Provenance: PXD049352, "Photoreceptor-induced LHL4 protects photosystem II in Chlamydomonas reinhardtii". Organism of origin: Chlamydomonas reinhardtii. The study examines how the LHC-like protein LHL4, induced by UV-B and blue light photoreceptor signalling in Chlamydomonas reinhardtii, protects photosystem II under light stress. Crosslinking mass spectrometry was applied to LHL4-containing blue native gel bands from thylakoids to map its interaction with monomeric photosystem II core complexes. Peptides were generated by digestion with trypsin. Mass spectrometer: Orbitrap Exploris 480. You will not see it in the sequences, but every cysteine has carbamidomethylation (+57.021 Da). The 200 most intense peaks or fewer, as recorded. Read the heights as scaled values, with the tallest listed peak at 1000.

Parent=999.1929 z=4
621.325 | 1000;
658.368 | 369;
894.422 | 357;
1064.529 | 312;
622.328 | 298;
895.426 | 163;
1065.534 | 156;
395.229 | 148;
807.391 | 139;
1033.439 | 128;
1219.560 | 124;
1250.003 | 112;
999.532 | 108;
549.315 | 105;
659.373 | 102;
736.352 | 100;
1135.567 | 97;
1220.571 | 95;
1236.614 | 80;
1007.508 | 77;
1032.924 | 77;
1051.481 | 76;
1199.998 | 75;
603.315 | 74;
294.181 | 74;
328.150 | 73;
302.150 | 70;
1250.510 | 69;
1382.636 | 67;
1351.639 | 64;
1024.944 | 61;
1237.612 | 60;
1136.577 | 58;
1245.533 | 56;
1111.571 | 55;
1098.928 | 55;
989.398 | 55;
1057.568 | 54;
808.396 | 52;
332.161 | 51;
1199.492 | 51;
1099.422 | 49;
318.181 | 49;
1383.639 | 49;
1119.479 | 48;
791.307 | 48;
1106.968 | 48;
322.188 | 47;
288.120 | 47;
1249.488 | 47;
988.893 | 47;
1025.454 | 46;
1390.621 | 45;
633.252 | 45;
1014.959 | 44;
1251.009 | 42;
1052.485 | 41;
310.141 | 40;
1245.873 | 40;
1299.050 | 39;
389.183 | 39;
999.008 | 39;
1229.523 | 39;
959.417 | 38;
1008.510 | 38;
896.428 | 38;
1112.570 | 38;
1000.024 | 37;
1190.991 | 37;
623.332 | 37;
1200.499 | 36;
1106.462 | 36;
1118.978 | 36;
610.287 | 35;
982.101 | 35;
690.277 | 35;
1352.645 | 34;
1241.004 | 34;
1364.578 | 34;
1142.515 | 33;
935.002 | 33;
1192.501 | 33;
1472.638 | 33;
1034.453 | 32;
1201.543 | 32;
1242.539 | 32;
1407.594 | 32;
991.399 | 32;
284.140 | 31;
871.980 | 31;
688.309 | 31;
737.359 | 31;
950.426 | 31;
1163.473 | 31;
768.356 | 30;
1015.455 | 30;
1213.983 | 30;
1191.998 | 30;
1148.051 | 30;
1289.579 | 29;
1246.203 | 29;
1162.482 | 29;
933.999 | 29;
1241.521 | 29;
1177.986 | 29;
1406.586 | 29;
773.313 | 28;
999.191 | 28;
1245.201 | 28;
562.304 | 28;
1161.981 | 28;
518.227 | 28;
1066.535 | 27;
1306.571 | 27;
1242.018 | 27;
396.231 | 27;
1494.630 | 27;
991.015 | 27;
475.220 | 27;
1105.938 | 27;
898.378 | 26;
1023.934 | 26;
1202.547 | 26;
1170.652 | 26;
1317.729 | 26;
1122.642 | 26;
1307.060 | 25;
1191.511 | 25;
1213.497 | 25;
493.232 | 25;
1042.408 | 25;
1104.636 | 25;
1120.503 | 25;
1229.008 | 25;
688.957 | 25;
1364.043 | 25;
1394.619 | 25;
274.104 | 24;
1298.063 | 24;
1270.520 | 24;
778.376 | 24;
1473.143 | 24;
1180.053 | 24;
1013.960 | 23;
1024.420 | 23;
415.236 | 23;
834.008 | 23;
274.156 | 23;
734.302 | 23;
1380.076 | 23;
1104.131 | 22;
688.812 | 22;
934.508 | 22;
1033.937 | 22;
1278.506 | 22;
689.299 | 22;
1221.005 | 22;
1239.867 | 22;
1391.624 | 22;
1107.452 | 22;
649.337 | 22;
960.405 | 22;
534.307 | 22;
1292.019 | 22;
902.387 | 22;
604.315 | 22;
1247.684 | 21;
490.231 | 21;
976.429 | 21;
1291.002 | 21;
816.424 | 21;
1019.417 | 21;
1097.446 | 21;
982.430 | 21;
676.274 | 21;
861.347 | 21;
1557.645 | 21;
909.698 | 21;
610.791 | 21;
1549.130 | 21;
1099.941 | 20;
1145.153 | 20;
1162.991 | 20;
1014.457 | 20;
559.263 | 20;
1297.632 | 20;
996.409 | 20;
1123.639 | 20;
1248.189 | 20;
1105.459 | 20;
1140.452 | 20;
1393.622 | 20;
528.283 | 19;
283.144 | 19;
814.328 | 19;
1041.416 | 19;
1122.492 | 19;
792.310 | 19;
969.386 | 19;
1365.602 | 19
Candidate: FLGPFSEGDTPAYLTGEFPGDYGWDTAGLSADPETFK with a potassium ion in place of a proton (+37.956 Da); the site is not settled
Reliability: very likely, 90%
Neutral mass: 3992.742 Da
Peak assignments:
y2	294.181
y3	395.229
y5	621.325
y6	736.352
y7	807.391
y8	894.422
y9	1007.508
y10	1064.529
y11	1135.567
y12	1236.614
y13	1351.639
y19(2+)	1032.924
y20(2+)	1106.462
y22(2+)	1199.492
y24(2+)	1306.571
b3	318.181
b4	415.236
b5	562.304
b6	649.337
b7	778.376
b9	950.426
b10	1051.481
b12	1219.560
b13	1382.636
y5-H2O	603.315
y19-H2O(2+)	1023.934
y19-NH3(2+)	1024.420
y21-H2O(2+)	1161.981
y22-NH3(2+)	1190.991
y23-NH3(2+)	1241.521
y24-NH3(2+)	1298.063
b12-H2O	1201.543
a5	534.307
parent(4+)	999.191
internal SEG	274.104
internal TGE	288.120
internal GPF	302.150
internal PET-H2O	310.141
internal PET	328.150
internal PFS	332.161
internal GPFS	389.183
internal PETF	475.220
internal PFSEG	518.227
internal PFSEGD	633.252
y3+i	396.231
y5-H2O+i	604.315
y5+i	622.328
y5+2i	623.332
y6+i	737.359
y7+i	808.396
y8+i	895.426
y8+2i	896.428
y9+i	1008.510
b10+i	1052.485
y10+i	1065.534
y10+2i	1066.535
y20(2+)+i	1106.968
y11+i	1136.577
y21-H2O(2+)+i	1162.482
y21-H2O(2+)+2i	1162.991
y22(2+)+i	1199.998
y22(2+)+2i	1200.499
b12-H2O+i	1202.547
b12+i	1220.571
y12+i	1237.612
y23-NH3(2+)+i	1242.018
y13+i	1352.645
b13+i	1383.639